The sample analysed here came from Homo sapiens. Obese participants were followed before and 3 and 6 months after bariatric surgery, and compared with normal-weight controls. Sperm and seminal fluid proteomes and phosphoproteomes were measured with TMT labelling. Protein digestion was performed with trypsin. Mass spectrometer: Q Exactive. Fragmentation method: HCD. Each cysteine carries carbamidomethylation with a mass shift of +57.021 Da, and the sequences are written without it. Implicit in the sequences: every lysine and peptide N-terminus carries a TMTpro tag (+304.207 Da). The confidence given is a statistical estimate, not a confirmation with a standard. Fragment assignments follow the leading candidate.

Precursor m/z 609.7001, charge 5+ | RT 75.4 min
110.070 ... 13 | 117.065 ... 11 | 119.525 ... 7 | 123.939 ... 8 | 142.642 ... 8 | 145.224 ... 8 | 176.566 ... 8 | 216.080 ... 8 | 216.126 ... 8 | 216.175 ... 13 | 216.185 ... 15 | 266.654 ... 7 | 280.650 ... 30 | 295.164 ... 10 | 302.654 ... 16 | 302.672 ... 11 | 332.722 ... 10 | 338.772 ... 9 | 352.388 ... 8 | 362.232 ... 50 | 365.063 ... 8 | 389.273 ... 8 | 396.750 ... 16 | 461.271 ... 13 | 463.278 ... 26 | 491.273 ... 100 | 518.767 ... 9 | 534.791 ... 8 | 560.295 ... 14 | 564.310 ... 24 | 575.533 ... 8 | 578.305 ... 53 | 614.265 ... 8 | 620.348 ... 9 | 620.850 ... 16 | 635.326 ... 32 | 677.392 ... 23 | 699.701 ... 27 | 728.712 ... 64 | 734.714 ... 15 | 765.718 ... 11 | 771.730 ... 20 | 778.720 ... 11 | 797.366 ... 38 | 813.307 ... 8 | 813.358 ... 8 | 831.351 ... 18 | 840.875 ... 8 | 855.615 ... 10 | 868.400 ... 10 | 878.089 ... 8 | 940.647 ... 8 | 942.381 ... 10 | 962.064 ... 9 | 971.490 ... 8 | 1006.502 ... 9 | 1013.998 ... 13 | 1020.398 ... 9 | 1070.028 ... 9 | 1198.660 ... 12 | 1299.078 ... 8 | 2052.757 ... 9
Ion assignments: 332.722 y(3)++, 396.750 y(4)++, 461.271 y(5)++, 362.232 b(1), 491.273 b(2), 578.305 b(3), 635.326 b(4), 797.366 b(12)++, 564.310 y(7)-H3PO4++, 620.850 y(8)-H3PO4++, 677.392 y(9)-H3PO4++, 560.295 b(3)-H2O, 463.278 a(2), 110.070 imm. H
Best match: GESGQSTNREQDLLS[+79.9663]HEQKGR [99%]
Chemical formula: C109[13C]14H205N36[15N]4O47P | Error: -10.8 ppm | Cleavages seen: 8 of 20 | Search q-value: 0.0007 | Protein's organism: Homo sapiens | Order not shown by the fragments: Q5-D12, L13-H16, K19-R21